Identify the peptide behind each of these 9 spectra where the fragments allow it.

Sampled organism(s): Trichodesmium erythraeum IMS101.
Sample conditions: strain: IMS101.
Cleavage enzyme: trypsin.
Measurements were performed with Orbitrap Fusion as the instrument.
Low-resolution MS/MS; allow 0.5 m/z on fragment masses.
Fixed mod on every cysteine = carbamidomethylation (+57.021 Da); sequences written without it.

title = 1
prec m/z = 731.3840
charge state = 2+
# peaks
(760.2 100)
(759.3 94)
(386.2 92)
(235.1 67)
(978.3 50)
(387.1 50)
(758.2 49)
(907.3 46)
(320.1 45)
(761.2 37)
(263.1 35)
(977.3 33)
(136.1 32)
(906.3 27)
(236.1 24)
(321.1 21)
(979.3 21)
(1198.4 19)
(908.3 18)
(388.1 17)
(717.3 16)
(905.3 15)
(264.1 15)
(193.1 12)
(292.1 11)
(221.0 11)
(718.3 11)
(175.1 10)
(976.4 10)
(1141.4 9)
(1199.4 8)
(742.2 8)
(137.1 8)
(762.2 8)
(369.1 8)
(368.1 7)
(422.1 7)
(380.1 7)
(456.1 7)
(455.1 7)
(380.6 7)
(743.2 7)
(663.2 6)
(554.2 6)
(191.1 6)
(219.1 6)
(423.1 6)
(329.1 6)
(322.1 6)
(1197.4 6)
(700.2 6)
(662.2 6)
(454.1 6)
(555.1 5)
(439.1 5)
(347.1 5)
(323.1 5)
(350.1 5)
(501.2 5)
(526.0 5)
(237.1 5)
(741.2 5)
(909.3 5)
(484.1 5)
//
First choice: unidentified

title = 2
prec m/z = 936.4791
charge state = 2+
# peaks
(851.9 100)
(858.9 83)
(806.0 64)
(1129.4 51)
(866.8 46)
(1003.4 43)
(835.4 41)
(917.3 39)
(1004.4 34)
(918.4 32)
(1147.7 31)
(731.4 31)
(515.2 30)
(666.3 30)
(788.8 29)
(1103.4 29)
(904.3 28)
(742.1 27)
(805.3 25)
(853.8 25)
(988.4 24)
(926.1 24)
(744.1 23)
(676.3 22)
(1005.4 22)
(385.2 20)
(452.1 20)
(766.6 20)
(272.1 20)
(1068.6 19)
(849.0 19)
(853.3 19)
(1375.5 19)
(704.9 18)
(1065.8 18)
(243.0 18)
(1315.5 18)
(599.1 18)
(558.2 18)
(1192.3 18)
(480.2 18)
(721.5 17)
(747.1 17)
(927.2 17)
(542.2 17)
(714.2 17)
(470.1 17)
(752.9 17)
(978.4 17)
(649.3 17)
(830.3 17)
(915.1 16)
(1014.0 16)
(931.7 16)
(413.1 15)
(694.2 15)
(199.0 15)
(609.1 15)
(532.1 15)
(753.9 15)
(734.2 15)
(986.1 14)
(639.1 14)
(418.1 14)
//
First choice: ILTGLNQEPTETNWQK
Reliability: 0.35
Assignments: a2 = 199.0, b4 = 385.2, b5-18 = 480.2, y5 = 676.3, y6 = 805.3, y8 = 1003.4, y8 13C = 1004.4

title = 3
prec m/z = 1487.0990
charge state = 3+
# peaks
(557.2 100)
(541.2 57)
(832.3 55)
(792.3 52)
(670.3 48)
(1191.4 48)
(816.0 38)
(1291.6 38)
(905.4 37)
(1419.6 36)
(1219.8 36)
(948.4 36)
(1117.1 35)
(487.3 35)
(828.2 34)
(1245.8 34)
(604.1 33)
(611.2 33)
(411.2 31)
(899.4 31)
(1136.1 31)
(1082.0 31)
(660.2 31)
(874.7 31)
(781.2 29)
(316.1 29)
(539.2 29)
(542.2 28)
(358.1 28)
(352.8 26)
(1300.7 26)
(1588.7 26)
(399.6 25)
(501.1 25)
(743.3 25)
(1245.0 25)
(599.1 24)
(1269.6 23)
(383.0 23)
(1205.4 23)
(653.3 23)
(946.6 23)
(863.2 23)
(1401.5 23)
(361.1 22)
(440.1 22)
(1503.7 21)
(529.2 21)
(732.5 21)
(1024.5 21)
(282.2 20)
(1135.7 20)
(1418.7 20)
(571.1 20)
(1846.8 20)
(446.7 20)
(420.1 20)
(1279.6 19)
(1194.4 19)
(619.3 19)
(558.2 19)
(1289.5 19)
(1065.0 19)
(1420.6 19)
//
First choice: no peptide assigned

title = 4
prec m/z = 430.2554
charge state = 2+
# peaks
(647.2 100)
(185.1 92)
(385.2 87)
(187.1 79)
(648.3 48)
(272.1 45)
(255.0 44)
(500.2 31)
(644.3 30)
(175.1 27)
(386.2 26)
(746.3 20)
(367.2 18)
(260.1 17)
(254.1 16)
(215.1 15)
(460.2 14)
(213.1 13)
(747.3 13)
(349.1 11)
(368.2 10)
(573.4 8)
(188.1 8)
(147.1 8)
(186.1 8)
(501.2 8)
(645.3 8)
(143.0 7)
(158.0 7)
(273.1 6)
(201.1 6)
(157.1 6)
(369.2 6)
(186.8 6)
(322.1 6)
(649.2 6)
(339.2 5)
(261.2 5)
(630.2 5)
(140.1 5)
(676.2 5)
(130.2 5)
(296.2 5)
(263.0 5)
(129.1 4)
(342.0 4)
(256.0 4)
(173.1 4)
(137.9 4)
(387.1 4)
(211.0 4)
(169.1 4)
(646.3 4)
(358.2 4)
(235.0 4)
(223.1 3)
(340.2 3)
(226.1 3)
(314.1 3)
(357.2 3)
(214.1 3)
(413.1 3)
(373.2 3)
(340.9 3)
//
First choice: no reliable match

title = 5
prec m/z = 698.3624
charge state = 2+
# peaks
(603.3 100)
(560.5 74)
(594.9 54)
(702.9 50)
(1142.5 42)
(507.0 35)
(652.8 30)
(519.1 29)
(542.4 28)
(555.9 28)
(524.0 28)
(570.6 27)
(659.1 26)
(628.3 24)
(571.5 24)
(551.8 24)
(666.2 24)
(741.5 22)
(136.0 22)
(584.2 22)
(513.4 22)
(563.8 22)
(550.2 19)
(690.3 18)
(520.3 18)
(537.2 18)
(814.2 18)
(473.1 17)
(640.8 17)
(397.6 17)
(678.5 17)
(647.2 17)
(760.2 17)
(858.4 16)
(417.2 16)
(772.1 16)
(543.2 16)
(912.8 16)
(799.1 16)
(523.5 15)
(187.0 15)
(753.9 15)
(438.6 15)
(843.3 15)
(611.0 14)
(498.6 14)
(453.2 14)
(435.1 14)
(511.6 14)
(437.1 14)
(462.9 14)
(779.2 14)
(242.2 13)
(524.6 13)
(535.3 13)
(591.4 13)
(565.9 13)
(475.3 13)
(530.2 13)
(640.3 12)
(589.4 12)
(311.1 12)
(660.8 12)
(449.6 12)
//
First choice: no confident match

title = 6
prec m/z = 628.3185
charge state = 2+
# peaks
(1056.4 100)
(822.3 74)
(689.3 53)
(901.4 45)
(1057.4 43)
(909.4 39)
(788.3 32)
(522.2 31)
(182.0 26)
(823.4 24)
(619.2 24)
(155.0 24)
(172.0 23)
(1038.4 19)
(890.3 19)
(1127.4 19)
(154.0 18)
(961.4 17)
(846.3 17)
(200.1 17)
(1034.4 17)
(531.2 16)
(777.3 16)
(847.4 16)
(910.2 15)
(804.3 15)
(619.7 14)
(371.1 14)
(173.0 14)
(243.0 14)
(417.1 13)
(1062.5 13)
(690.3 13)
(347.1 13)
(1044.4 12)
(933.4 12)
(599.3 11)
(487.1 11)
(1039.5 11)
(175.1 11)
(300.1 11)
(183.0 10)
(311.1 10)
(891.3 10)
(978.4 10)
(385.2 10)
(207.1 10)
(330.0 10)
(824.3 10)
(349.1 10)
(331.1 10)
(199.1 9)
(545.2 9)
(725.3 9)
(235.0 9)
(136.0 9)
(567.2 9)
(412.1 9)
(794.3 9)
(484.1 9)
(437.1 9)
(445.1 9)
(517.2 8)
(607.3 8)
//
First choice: unknown

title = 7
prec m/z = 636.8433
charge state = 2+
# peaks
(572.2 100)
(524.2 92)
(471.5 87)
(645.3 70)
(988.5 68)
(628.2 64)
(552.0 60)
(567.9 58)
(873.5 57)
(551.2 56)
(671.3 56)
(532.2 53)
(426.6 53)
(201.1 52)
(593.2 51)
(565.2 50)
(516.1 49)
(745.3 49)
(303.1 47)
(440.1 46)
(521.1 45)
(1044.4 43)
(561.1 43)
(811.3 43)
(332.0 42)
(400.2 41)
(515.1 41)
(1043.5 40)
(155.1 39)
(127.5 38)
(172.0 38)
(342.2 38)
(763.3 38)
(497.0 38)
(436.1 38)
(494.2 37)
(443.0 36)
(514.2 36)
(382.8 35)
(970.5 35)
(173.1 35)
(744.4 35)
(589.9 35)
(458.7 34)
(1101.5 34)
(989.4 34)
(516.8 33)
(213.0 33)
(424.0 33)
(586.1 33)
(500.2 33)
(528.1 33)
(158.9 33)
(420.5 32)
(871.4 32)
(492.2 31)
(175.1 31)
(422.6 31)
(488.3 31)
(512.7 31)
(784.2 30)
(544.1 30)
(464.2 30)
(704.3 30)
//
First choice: no confident match

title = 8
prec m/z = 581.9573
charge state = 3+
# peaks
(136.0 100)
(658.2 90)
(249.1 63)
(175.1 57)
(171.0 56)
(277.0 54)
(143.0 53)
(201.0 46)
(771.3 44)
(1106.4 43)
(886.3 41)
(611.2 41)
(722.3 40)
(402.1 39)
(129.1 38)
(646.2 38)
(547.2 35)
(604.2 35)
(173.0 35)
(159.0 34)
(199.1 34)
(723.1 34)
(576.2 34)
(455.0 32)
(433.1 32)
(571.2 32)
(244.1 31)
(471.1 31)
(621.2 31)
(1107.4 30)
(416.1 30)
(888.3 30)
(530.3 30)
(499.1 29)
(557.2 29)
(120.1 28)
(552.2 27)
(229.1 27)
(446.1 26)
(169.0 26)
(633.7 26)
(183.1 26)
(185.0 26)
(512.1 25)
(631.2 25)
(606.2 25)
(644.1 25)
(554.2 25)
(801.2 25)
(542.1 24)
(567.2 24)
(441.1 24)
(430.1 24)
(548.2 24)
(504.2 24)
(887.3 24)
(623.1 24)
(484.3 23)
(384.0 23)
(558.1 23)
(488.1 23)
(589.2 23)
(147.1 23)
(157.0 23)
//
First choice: FEVVYGYDISSSHLK
Reliability: 0.99
Calculated monoisotopic mass: 1742.8516 Da | Bond coverage: 9 of 14 | Protein's organism: Trichodesmium erythraeum
Assignments: y1-18 = 129.1, imm(Y) = 136.0, y1 = 147.1, y3(2+) = 199.1, a2 = 249.1, b2 = 277.0, b7(2+) = 430.1, y4 = 484.3, y10(2+) or y5-17 = 554.2, y5 = 571.2, p-18(3+) = 576.2, b11(2+) = 631.2, y6 = 658.2, y7 = 771.3, y8 = 886.3, y8 13C = 887.3, y10 = 1106.4, y10 13C = 1107.4

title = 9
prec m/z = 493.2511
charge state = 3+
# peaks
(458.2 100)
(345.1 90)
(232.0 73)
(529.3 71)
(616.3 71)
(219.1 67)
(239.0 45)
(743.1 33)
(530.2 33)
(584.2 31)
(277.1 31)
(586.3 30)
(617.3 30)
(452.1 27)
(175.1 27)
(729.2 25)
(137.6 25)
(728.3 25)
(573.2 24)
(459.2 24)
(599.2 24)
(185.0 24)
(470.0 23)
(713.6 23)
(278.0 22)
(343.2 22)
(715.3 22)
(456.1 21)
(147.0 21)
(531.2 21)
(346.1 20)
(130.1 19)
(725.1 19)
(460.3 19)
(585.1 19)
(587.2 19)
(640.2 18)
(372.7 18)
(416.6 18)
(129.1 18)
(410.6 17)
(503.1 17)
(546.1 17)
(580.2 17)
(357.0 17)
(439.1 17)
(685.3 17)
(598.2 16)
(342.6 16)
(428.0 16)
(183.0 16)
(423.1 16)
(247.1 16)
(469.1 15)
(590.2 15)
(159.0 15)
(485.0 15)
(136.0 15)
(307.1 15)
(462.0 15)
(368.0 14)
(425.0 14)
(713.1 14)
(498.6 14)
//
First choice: unknown